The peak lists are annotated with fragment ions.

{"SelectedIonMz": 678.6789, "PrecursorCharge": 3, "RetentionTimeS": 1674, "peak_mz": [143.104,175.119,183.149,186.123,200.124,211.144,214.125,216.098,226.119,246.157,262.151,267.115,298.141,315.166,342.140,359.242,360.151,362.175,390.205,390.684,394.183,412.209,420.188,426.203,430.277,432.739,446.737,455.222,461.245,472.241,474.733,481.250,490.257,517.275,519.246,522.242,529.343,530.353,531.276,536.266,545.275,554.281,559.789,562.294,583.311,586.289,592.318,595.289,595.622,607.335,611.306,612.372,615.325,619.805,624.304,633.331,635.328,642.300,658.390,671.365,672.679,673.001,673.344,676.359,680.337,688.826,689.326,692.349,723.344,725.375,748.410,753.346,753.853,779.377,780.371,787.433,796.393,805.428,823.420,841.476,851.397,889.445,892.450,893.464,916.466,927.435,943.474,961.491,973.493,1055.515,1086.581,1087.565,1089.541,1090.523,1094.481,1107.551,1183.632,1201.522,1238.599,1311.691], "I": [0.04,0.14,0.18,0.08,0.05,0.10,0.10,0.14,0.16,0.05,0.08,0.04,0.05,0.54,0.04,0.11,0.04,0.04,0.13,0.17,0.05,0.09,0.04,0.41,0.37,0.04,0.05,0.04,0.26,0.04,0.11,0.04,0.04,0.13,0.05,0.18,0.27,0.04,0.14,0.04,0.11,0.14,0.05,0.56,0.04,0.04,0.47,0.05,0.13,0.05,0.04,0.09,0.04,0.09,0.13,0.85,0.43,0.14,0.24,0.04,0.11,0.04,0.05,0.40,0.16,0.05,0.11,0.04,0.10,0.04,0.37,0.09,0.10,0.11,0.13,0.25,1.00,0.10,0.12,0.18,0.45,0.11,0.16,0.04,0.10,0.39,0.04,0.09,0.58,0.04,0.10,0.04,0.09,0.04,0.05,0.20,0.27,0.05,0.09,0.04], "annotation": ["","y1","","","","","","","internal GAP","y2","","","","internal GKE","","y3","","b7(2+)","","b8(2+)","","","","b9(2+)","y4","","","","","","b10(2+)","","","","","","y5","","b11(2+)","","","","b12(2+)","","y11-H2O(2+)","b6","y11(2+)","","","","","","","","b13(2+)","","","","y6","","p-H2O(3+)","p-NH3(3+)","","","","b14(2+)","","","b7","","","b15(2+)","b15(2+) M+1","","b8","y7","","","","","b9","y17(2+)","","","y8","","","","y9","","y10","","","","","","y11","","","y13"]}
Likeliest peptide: AGKEEAHGAPLGEEEVALAR
How sure: secure
Mods: none
Theoretical neutral mass: 2033.0178 Da
Precursor error: -1.4 ppm
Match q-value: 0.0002
Protein match: Transketolase 2 (tktB, P33570)
Protein positions: 254-273
Precursor neutral mass: 2033.015 Da
Order taken from the database: A1-K3, E4-A6
Likely co-fragmented peptide: AANHQIIGSSQMYATAQSR (3+), giving y2 262.151, b4 394.183, y4 461.245, b5 522.242, y5 562.294, y6 633.331, b6 635.328, b7 748.410, y7 796.393, b8 805.428, y8 927.435, b11 1107.551, b12 1238.599

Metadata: Sample: Escherichia coli. Experimental condition: material: cells; extract: insoluble protein aggregates (detergent-washed pellet). Peptides were generated by digestion with trypsin. The instrument was Q Exactive HF.